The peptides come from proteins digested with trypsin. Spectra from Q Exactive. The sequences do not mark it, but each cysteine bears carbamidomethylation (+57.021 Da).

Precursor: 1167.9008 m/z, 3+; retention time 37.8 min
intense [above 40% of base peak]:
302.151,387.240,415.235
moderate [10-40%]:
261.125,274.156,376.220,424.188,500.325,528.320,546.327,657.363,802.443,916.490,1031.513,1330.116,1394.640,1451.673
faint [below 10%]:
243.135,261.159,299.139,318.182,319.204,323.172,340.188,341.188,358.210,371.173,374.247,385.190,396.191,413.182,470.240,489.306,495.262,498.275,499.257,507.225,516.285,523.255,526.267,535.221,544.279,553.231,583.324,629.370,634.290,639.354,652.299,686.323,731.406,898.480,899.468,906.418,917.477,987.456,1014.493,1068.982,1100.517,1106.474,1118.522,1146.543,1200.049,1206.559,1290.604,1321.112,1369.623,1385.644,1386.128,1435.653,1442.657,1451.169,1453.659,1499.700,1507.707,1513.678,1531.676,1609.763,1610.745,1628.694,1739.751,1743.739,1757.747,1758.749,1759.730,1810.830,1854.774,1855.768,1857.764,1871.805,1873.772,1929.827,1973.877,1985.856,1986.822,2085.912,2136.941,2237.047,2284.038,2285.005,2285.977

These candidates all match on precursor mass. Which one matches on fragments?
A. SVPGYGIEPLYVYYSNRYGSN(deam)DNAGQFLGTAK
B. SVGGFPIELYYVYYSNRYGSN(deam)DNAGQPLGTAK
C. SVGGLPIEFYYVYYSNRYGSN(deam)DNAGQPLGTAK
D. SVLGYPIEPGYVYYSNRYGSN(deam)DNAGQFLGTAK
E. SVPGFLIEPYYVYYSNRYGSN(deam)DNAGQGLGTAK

Which one? E, SVPGFLIEPYYVYYSNRYGSN(deam)DNAGQGLGTAK.

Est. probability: 0.99
Labelled peaks: 302.151 int PGF | 415.235 int PGFL | 1330.116 y(24)^2 | 1031.513 y(11) | 657.363 y(7)-17 | 376.220 y(4) | 528.320 y(6)-18 | 546.327 y(6) | 424.188 int PYY | 916.490 y(10) | 802.443 y(9) | 1451.673 y(26)^2 13C | 1394.640 y(25)^2 | 1386.128 b(24)^2 | 731.406 y(8) | 523.255 int PYYV | 470.240 b(5)-18 | 323.172 b(4)-18 | 318.182 int GFL | 2136.941 y(20) | 1290.604 y(14) | 583.324 b(6)-18 | 1973.877 y(19) | 1385.644 y(25)-18^2 | 319.204 y(3) | 1068.982 y(20)^2 | 1451.169 y(26)^2 | 1146.543 y(12) | 1321.112 y(24)-18^2 | 1810.830 y(18) | 1200.049 y(22)^2 | 489.306 y(5) | 358.210 y(4)-18 | 686.323 int PYYVY | 1507.707 y(27)^2 | 1118.522 y(21)^2 | 987.456 y(19)^2 | 1453.659 y(15) | 1435.653 y(15)-18 | 1442.657 y(26)-17^2 | 1014.493 y(11)-17 | 899.468 y(10)-17 | 1609.763 y(16) | 553.231 int EPYY | 898.480 y(10)-18 | 374.247 int FLI | 341.188 b(4) | 340.188 int IEP